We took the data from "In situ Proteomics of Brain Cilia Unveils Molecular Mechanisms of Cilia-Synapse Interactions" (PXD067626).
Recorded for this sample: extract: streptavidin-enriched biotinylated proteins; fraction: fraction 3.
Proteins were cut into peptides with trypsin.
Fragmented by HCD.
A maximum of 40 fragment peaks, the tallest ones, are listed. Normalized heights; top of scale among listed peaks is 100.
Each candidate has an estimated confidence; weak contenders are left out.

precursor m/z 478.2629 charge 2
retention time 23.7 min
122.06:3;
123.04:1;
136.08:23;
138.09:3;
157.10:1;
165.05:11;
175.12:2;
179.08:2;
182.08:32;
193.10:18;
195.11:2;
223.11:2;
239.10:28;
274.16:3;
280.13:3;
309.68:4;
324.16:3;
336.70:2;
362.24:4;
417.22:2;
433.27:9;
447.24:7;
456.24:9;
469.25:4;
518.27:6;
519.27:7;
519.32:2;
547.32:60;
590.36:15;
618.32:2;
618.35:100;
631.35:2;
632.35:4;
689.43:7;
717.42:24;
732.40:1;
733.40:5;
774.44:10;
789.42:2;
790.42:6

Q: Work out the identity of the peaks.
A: 182.08 y1 +Y; 239.10 y2 +G; 362.24 b1 +(+304.21)-G; 433.27 b2 +A; 547.32 b3 +N; 618.35 b4 +A; 717.42 b5 +V; 774.44 b6 +G; 519.32 a3; 590.36 a4; 689.43 a5; 469.25 p-H2O²⁺; 157.10 internal VG; 136.08 imm(Y)

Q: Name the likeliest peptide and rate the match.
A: (+304.21)-GANAVGY - 99%